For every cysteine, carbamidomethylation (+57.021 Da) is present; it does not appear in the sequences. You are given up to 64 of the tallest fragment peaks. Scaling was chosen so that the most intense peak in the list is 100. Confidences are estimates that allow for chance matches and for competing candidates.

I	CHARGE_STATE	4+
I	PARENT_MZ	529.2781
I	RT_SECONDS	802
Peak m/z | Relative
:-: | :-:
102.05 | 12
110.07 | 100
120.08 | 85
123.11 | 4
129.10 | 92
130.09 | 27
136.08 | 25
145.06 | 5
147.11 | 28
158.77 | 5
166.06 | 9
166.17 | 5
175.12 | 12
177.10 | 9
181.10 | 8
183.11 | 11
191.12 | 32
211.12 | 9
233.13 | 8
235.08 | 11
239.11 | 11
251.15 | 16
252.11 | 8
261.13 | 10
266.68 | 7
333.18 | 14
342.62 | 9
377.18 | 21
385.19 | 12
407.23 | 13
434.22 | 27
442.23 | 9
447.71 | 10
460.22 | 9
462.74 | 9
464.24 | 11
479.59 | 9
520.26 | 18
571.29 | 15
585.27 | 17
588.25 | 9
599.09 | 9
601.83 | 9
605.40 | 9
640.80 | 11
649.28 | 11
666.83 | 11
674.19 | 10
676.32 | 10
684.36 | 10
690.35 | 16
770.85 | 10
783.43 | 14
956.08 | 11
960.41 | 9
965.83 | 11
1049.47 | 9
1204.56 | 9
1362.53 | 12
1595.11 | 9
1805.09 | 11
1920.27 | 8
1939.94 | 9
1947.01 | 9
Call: AFNHSSHLATHKVIHTGEK
Estimated confidence: 0.90
Runners-up: none close
Formula: C93H144N30O27
Mass error: +0.7 ppm
Explained intensity: 48%
Backbone bonds with an ion: 7 of 18
Precursor neutral mass: 2113.083 Da
Order not fixed by the main ion series: A1-L8, A9-K12, G17-E18
Explained peaks:
y1	147.11
y3	333.18
y4	434.22
y5	571.29
y6	684.36
y7	783.43
b8(2+)	447.71
y1-H2O	129.10
y1-NH3	130.09
y11-H2O(2+)	601.83
b10-NH3	1049.47
a2	191.12
imm(E)	102.05
imm(H)	110.07
imm(F)	120.08

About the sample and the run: The sample: run type: standard. Method used for fragmentation: HCD. Sample: chemically synthesised peptides.